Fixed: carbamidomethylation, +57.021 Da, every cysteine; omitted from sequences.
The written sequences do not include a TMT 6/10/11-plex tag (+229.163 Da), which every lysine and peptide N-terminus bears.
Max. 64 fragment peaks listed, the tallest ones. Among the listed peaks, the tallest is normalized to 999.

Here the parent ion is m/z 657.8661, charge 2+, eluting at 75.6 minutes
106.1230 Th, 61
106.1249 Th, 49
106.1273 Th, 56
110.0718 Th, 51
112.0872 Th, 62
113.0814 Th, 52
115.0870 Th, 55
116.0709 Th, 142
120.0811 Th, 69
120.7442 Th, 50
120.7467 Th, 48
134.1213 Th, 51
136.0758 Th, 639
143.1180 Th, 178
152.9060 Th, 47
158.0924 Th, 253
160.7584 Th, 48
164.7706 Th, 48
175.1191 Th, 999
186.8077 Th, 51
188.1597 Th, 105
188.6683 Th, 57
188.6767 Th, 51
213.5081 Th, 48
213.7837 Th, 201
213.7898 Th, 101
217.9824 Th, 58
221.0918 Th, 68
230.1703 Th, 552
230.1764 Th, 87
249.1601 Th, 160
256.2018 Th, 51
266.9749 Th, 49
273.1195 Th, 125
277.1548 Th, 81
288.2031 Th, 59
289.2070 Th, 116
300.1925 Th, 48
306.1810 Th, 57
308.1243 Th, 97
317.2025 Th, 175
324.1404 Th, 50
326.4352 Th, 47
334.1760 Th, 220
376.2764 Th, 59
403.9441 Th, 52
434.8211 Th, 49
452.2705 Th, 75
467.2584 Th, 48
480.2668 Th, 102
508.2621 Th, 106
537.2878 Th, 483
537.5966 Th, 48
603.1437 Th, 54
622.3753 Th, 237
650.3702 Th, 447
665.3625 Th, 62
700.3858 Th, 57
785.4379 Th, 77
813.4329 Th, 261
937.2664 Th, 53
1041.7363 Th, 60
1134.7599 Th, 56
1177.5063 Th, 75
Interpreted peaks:
112.0872 → imm. R-NH3
136.0758 → imm. Y
158.0924 → y1-NH3+
175.1191 → y1+
221.0918 → YG internal
230.1703 → whole tag
249.1601 → IY-CO internal
273.1195 → y2-NH3+
277.1548 → IY internal
289.2070 → a1+
317.2025 → b1+
334.1760 → YGI internal
452.2705 → a2+
480.2668 → b2+
537.2878 → b3+
622.3753 → a4+
650.3702 → b4+
665.3625 → y5+
785.4379 → a5+
813.4329 → b5+
Best candidate: SYGIYIVDR
Certainty: 99%
Modifications: only the fixed ones | Formula: C58[13C]4H96N13[15N]O17 | Calculated mass: 1313.7182 Da | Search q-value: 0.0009 | From protein: Glycogen [starch] synthase (Glys, Q9VFC8) | Residues: 578-586 | Species: Drosophila melanogaster | Observed mass: 1313.718 Da | Order taken from the database: I6-D8

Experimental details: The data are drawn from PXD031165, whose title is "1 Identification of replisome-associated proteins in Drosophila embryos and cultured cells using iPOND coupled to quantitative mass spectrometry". Material from Drosophila melanogaster was analysed. Protein digestion was performed with trypsin. Fragmented by HCD.